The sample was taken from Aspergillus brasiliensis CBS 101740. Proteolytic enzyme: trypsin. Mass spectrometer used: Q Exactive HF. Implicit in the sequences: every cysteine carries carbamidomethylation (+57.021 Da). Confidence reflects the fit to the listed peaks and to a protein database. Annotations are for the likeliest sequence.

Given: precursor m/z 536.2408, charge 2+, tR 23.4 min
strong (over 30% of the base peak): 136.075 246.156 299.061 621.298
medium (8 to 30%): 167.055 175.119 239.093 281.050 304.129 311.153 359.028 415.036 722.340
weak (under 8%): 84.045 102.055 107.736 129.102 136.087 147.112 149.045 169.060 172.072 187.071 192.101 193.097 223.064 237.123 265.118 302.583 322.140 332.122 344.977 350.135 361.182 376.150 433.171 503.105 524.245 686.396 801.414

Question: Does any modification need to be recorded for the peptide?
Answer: No reportable modification.

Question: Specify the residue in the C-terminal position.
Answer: The residue is arginine (R).

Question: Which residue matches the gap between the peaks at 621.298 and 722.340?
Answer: Observed difference: 101.042. Matching residue: threonine (T). Residue mass: 101.048.

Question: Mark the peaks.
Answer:
y1 +R: 175.12
y2 +A: 246.16
y3 +D: 361.18
y4 +Y: 524.25
y5 +P: 621.30
y5++: 311.15
y6 +T: 722.34
b2 +EG: 187.07
b3 +Y: 350.14
b2-H2O: 169.06
b3-H2O: 332.12
b4-H2O: 433.17
a1: 102.06
a3: 322.14
YT-CO internal: 237.12
YT internal: 265.12
PYD internal: 376.15
Imm-E-H2O: 84.05
Imm-Y: 136.08

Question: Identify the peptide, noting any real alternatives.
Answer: EGYTPYDAR (99%)

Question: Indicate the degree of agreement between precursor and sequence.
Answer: Using the theoretical m/z of 536.2407, one obtains an error of +0.1 ppm.